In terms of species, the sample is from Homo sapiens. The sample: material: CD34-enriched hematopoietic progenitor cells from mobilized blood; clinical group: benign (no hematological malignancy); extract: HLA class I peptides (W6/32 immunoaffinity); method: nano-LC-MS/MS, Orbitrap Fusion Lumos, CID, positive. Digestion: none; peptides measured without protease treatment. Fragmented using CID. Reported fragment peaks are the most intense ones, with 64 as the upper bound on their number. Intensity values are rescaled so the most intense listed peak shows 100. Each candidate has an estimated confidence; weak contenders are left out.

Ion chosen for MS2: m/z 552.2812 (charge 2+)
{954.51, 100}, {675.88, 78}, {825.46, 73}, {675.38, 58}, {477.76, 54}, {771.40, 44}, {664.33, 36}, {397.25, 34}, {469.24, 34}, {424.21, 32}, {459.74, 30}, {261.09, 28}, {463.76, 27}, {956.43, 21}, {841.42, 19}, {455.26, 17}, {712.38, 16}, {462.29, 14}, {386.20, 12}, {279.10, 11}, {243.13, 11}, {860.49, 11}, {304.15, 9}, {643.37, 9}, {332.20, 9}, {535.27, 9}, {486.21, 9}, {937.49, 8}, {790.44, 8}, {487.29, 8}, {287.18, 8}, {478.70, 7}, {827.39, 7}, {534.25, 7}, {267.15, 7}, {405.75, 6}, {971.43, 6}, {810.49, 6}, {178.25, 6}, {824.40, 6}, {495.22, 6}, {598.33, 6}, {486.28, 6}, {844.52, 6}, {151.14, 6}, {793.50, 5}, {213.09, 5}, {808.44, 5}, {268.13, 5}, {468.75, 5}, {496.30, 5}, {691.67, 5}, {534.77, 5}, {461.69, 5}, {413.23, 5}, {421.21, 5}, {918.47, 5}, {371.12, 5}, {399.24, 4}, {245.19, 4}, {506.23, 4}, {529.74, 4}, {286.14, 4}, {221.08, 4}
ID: FLHSLNIEM
Confidence in the match: 99%
Other contenders: none
Elemental formula: C50H78N12O14S
Calculated mass: 1102.5481 Da
Precursor error: -0.2 ppm
Matched intensity: 34%
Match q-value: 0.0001
Protein match: Histone lysine demethylase PHF8 (PHF8, Q9UPP1)
Location: 370-378
Residues the ladder does not order: F1-L5
Peak labels:
  279.10 y2
  506.23 y4
  598.33 b5
  712.38 b6
  825.46 b7
  413.23 b7 2+
  954.51 b8
  477.76 b8 2+
  261.09 y2-H2O
  808.44 b7-NH3
  468.75 b8-H2O 2+
  469.24 b8-NH3 2+